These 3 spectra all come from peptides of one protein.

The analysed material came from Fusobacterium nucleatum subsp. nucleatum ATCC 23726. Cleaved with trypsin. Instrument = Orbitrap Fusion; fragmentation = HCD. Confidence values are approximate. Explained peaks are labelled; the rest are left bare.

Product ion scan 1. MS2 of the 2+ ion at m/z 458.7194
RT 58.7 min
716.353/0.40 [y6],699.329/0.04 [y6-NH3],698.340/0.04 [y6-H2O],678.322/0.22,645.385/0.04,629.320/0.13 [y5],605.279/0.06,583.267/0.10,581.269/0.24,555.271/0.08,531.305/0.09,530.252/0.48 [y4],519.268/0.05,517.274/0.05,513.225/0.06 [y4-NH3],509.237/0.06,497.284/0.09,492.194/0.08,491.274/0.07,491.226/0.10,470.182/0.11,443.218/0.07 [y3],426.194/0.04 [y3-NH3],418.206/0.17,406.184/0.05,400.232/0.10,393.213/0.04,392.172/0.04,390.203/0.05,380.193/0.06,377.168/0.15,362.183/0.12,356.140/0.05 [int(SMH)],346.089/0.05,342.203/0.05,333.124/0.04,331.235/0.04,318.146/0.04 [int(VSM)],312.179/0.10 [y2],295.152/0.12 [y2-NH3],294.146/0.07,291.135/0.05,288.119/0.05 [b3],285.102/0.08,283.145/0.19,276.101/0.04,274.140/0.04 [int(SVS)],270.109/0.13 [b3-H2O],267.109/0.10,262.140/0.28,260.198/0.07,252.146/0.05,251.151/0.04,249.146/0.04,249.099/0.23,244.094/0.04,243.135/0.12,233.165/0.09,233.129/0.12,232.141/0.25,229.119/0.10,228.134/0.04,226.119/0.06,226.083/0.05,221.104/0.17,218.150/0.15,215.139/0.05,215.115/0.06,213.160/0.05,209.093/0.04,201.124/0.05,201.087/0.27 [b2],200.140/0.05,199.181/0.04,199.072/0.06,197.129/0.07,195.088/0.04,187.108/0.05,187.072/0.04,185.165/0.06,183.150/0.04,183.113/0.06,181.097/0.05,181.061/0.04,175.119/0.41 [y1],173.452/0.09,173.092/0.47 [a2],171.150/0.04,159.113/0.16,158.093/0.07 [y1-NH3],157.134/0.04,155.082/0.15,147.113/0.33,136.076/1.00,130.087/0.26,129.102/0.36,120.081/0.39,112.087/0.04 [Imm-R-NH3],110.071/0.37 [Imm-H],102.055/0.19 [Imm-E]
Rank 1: AESVSMHR
Estimated probability: 0.99

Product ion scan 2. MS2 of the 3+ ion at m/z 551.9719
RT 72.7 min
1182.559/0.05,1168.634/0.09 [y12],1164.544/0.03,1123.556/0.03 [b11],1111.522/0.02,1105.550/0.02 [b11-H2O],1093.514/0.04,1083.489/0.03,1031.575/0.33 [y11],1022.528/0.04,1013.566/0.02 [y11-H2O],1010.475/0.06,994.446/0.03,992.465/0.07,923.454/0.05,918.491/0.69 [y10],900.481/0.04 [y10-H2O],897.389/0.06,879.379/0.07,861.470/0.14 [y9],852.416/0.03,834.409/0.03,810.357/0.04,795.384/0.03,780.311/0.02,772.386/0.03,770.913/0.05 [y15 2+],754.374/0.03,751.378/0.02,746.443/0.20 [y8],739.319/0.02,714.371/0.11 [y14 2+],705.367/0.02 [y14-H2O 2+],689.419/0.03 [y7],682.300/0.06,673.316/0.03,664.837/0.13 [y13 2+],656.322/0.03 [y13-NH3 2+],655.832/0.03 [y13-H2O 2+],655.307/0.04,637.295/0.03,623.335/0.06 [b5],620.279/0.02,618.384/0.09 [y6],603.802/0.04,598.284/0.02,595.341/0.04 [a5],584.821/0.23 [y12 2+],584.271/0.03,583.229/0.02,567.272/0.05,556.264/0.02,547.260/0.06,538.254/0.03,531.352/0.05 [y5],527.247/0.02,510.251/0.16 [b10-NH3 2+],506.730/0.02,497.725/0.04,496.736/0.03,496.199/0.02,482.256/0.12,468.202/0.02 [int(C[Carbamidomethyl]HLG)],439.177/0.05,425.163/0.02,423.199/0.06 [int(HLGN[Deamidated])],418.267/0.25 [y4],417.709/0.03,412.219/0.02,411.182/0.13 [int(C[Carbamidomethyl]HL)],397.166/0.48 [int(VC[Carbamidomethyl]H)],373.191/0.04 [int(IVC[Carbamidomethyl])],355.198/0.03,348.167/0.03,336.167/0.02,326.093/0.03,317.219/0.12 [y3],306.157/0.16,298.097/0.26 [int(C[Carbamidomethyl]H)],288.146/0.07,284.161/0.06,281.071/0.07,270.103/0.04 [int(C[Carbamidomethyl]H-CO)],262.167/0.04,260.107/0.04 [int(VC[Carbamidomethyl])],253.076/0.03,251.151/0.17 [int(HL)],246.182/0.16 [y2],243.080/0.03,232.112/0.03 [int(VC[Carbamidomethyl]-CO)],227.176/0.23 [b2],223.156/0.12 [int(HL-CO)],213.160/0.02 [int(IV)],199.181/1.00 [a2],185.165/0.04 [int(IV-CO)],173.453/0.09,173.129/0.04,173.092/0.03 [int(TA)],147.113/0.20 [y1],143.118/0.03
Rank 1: IIVC[Carbamidomethyl]HLGN[Deamidated]GASITAVK
Estimated probability: 0.99

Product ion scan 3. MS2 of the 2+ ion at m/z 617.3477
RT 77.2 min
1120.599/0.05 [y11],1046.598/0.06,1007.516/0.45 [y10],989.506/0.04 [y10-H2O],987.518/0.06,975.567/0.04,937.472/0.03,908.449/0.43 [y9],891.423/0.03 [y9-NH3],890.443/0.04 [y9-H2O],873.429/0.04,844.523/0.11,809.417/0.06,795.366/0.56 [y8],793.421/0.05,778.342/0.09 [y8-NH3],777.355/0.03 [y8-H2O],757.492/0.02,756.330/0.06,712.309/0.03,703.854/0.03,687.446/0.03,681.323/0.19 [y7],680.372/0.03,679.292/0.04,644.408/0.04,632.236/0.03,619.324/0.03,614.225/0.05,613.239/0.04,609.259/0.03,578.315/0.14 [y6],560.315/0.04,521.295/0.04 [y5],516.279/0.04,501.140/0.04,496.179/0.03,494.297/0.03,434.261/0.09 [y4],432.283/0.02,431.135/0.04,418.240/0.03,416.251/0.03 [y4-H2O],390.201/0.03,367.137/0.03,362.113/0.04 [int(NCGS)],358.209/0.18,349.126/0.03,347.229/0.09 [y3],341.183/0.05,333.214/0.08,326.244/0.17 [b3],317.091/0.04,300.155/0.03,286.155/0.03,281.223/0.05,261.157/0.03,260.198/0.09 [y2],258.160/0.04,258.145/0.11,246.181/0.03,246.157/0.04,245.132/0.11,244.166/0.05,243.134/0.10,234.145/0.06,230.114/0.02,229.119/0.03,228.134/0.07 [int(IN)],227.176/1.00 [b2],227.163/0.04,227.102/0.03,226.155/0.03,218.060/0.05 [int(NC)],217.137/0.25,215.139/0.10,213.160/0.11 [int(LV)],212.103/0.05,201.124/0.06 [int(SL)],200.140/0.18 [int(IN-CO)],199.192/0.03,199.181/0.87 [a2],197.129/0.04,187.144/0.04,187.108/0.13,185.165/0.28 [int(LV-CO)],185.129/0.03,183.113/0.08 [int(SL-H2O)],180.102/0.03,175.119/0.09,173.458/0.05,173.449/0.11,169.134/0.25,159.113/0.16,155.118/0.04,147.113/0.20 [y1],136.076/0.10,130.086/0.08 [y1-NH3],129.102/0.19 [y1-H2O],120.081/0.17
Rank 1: ILVINCGSSSLK
Estimated probability: 0.99

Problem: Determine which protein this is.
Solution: Acetate kinase (ackA, Q8RED7).

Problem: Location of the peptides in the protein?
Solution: ILVINCGSSSLK (3-14), IIVCHLGNGASITAVK (204-219), AESVSMHR (301-308).

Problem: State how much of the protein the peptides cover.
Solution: In residues: 36 of 398, or 9%.